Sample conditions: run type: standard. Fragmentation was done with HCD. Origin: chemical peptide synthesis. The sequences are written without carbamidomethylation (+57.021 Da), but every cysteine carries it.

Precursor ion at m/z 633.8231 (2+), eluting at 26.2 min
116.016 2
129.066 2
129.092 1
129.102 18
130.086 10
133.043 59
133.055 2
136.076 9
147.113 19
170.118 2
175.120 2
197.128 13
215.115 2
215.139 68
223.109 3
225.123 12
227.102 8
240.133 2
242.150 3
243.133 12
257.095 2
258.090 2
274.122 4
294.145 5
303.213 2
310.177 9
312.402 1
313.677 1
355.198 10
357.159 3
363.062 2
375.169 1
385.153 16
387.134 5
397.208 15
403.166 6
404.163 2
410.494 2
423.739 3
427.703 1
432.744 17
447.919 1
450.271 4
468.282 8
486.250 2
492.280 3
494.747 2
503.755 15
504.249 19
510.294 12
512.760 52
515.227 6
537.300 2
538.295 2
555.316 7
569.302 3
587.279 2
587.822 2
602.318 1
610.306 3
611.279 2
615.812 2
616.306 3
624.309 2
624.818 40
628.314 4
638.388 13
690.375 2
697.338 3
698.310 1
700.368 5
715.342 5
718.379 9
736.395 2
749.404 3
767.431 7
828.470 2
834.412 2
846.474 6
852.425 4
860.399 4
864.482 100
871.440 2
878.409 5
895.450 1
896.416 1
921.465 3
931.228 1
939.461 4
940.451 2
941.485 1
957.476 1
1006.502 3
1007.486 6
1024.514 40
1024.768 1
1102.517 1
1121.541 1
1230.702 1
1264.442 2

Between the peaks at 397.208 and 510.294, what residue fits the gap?
The spacing of 113.086 matches leucine or isoleucine (L/I), whose residue mass is 113.084.

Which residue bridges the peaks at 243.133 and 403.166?
Gap of 160.033 observed, consistent with residue mass 160.031 for cysteine (C) with carbamidomethylation.

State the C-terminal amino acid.
K, that is, lysine.

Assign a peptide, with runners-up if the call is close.
EICPEKLSYK
Estimated probability: 0.99

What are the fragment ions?
y7 = 864.48; a2 = 215.14; C(cam) immonium = 133.04; y8²⁺ = 512.76; prec-H2O²⁺ = 624.82; y8 = 1024.51; y1 = 147.11; y8-NH3²⁺ = 504.25; y1-H2O = 129.10; y7²⁺ = 432.74; b3-H2O = 385.15; y3 = 397.21; y8-H2O²⁺ = 503.76; y5 = 638.39; b2 = 243.13; y4 = 510.29; b2-H2O = 225.12; PEK internal = 355.20; y1-NH3 = 130.09; y2 = 310.18; PEKLSY internal = 718.38; Y immonium = 136.08; PEKL internal = 468.28; PE internal = 227.10; PEKLS internal = 555.32; y6 = 767.43; b3 = 403.17; y8-NH3 = 1007.49; CPEK internal = 515.23; y7-H2O = 846.47; CPE internal = 387.13; b7-H2O = 852.43; b8-H2O = 939.46; IC internal = 274.12; y4-H2O = 492.28; y9²⁺ = 569.30; y7-H2O²⁺ = 423.74; y8-H2O = 1006.50; CP internal = 258.09; b8-NH3 = 940.45; b8 = 957.48; a3 = 375.17; b9-H2O = 1102.52